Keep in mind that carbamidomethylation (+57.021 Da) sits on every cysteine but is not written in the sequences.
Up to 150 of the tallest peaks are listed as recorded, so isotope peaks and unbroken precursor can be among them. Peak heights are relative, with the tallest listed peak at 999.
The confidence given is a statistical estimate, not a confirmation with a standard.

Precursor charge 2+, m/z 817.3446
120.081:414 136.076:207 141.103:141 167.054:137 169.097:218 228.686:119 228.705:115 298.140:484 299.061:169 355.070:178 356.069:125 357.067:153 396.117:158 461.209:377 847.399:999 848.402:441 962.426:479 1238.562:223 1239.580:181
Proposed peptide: S[Phospho]VEYIDPDMISER - probable, 90%
Modifications: phosphorylation on S1
Explained intensity: 67%
Protein's organism: Caenorhabditis elegans
Order not fixed by the main ion series: S1-E3, Y4-I5, P7-R13
Peak labels:
- 847.399: y7
- 298.140: b3-H3PO4
- 962.426: y8
- 848.402: y7 iso1
- 461.209: b4-H3PO4
- 1238.562: y10
- 169.097: b2-H3PO4
- 136.076: Imm-Y
- 396.117: b3

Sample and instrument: Derived from Caenorhabditis elegans. Sample conditions: material: whole animals, neuronal proteins labelled by TurboID; genotype: pan-neuronal pkc-1(A160E) gain of function; pan-neuronal TurboID; time: young adult; extract: streptavidin-enriched proteins, phosphopeptides. The sample was digested using trypsin. MS/MS on Q Exactive HF, fragmentation by HCD.